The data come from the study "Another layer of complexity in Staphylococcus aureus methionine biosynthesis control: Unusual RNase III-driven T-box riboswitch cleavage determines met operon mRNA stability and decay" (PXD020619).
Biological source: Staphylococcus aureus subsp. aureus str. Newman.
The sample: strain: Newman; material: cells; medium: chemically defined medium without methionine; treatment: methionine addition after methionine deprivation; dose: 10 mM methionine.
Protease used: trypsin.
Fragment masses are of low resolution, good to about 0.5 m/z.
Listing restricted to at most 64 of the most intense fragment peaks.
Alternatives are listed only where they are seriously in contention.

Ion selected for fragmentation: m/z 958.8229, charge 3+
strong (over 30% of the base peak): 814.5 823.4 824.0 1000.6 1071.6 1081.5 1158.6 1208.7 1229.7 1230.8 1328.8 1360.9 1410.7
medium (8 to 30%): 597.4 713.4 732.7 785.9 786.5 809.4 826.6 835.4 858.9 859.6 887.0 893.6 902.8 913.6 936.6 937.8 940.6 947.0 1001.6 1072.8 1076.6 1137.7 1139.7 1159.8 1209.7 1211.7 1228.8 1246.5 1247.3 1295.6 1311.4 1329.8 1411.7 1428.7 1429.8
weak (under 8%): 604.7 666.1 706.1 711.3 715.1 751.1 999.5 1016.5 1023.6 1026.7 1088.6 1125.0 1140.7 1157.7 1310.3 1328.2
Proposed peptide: SETIR(+10)PELSNASDK(+8)VASASSLSQDEVK(+8)
Assignment confidence: 99%
Other possibilities: n/a
Mods: a heavy SILAC label on R5, a heavy SILAC label on K14 and a heavy SILAC label on K27 | Theoretical neutral mass: 2873.4464 Da | Protein match: HTH-type transcriptional regulator MgrA (mgrA, P0C1S0) | Location: 102-128 | Organism: Staphylococcus aureus | Observed mass: 2873.447 Da | Residues the ladder does not order: S1-E2, T3-R5, P6-E7, S22-E25
Peaks accounted for: 597.4 b5 | 706.1 b13++ | 713.4 y6 | 809.4 y7-NH3 | 814.5 b15-H2O++ | 823.4 b15++ or b7 | 826.6 y7 | 858.9 b16++ | 887.0 y25+++ | 893.6 b17-H2O++ | 902.8 b17++ | 913.6 y8 | 936.6 b8 | 1000.6 y9 | 1001.6 y9 isotope | 1023.6 b9 | 1026.7 y20++ | 1071.6 y10 | 1072.8 y10 isotope | 1081.5 b21++ | 1137.7 b10 | 1139.7 y22++ | 1158.6 y11 | 1159.8 y11 isotope | 1208.7 b11 | 1209.7 b11 isotope | 1211.7 y12-H2O | 1229.7 y12 | 1230.8 y12 isotope | 1295.6 b12 | 1311.4 b25++ | 1328.8 y13 | 1360.9 b26++ | 1410.7 b13 | 1411.7 b13 isotope